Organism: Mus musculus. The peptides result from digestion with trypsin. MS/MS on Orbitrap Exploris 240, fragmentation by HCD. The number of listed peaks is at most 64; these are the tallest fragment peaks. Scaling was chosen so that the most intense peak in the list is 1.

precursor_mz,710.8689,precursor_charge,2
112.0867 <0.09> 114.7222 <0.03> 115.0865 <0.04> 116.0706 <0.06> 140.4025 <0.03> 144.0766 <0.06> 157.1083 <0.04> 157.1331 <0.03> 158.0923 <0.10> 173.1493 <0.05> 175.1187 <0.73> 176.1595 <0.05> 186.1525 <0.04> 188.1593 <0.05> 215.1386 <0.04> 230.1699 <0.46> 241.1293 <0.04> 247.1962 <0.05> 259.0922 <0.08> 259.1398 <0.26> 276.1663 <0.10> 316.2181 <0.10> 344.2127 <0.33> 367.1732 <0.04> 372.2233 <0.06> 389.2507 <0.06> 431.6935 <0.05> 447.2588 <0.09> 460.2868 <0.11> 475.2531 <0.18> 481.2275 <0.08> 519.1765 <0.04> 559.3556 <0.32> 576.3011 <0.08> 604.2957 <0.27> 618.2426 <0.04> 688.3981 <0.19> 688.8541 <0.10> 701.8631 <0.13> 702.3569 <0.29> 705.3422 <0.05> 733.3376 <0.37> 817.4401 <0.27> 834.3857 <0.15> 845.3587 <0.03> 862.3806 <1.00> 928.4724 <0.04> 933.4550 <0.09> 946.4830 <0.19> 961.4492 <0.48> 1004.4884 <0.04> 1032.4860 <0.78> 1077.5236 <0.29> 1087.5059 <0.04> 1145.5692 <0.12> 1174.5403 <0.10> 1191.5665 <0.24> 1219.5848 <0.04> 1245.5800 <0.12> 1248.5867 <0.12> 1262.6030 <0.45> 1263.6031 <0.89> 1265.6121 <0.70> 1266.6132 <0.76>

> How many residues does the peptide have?
Residues: 10.

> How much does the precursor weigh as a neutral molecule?
The calculation (m/z − 1.00728) × 2 returns 1419.723 Da.

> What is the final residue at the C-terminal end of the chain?
R (arginine).

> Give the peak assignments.
175.1187 -> y1 +R, 276.1663 -> y2 +T, 389.2507 -> y3 +I, 460.2868 -> y4 +A, 559.3556 -> y5 +V, 688.3981 -> y6 +E, 817.4401 -> y7 +E, 946.4830 -> y8 +E, 1077.5236 -> y9 +M, 344.2127 -> b1 +[+229.1629]-N, 475.2531 -> b2 +M, 604.2957 -> b3 +E, 733.3376 -> b4 +E, 862.3806 -> b5 +E, 961.4492 -> b6 +V, 1032.4860 -> b7 +A, 1145.5692 -> b8 +I, 157.1083 -> y1-18, 158.0923 -> y1-17, 259.1398 -> y2-17, 372.2233 -> y3-17, 928.4724 -> y8-18, 845.3587 -> b5-17, 316.2181 -> a1, 447.2588 -> a2, 576.3011 -> a3, 705.3422 -> a4, 834.3857 -> a5, 933.4550 -> a6, 1004.4884 -> a7, 701.8631 -> prec-18(2+), 702.3569 -> prec-17(2+), 215.1386 -> int IT, 259.0922 -> int EE, 519.1765 -> int MEEE, 112.0867 -> Imm-R-17, 230.1699 -> cleaved tag

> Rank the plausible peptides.
[+229.1629]-NMEEEVAITR 99%

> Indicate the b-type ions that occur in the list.
b1, b2, b3, b4, b5, b6, b7 and b8.

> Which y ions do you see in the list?
y1, y2, y3, y4, y5, y6, y7, y8 and y9.

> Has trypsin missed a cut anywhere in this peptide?
None.